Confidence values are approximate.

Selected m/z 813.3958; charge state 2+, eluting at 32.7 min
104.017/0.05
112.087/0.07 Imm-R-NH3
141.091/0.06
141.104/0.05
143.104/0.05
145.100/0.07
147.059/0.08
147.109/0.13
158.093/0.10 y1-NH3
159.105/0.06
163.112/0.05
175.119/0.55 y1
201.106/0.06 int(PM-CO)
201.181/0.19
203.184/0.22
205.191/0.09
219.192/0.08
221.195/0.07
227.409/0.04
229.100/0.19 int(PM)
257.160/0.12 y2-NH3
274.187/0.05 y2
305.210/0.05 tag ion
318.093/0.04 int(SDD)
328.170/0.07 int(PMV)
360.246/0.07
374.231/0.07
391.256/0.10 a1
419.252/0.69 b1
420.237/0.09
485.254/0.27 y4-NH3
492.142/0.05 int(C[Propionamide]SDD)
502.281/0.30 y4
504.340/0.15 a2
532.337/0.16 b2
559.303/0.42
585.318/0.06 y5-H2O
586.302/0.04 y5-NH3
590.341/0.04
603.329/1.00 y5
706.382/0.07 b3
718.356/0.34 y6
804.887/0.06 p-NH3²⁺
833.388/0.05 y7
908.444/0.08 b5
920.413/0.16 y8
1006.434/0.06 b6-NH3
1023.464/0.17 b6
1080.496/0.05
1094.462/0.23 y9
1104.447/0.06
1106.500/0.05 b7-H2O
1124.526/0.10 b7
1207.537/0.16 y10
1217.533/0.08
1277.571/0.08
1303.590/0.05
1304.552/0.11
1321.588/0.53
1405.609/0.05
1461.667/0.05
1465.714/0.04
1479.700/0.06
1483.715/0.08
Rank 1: [iTRAQ8plex]-NLC[Propionamide]SDDTPMVR
Certainty: 90%
Modified residues: an iTRAQ 8-plex tag on the N-terminus and propionamide on C3; Molecular formula: C59[13C]7H112N19[15N]O23S2; Calculated mass: 1624.7856 Da; Precursor mass error: -5.2 ppm; Explained intensity: 64%; Bond coverage: 9 of 10; Organism: Capra hircus; Residues whose order the peaks leave open: P8-M9

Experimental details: The biological source of the sample is Capra hircus. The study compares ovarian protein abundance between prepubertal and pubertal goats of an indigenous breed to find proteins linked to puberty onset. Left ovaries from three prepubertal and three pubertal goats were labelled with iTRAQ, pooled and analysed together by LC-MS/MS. Recorded for this sample: strain: Anhui white goat; material: ovary; itraq mix: prepubertal and pubertal ovaries. Protein cleavage by trypsin. Run on Q Exactive HF.